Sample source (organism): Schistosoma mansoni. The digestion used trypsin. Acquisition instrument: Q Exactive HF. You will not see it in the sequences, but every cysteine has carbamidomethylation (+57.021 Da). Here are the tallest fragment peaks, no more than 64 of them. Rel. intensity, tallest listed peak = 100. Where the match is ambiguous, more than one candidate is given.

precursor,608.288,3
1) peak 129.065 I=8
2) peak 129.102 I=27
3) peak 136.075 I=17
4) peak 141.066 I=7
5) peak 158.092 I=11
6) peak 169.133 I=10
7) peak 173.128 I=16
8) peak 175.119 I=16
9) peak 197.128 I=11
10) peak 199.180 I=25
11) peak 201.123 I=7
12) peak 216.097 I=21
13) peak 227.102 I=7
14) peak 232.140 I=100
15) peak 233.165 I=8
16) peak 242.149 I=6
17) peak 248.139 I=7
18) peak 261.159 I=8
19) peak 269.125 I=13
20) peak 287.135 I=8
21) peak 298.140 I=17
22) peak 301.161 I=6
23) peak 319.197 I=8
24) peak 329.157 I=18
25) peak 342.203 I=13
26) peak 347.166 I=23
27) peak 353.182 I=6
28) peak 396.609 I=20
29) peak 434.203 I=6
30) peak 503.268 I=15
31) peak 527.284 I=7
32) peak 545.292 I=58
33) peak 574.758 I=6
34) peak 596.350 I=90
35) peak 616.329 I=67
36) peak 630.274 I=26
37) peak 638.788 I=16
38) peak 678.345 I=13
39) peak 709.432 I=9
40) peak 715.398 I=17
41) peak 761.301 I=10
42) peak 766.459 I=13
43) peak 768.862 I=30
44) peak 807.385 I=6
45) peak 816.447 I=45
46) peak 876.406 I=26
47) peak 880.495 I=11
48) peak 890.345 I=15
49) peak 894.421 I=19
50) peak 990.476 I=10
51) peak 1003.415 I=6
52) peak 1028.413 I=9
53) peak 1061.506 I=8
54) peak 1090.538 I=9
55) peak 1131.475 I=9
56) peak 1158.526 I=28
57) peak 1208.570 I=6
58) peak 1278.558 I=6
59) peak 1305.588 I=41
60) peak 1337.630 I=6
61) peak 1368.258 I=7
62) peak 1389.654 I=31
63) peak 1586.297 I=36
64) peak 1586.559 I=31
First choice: ASQFLQQLECDRN(deam)GR (very strong, 99%)
PTMs: deamidation on N13 | Formula: C74H119N25O27S | Explained intensity: 33% | Bond coverage: 9 of 14 | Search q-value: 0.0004 | Source protein: Putative gelsolin (G4VIJ1) | Protein positions: 221-235 | Organism: Schistosoma mansoni | Measured neutral mass: 1821.842 Da | Stretches of unproven order: S2-Q3, Q7-D11
Annotated peaks: b2-18 at 141.066 | y1-17 at 158.092 | y1 at 175.119 | y2 at 232.140 | b3-18 at 269.125 | b3 at 287.135 | y3-18 at 329.157 | y3 at 347.166 | b4 at 434.203 | y4 at 503.268 | y9(2+) at 574.758 | y10-17(2+) at 630.274 | y10(2+) at 638.788 | y6-17 at 761.301 | y12(2+) at 768.862 | y14(2+) at 876.406 | y7-17 at 890.345 | y9-17 at 1131.475 | y11 at 1389.654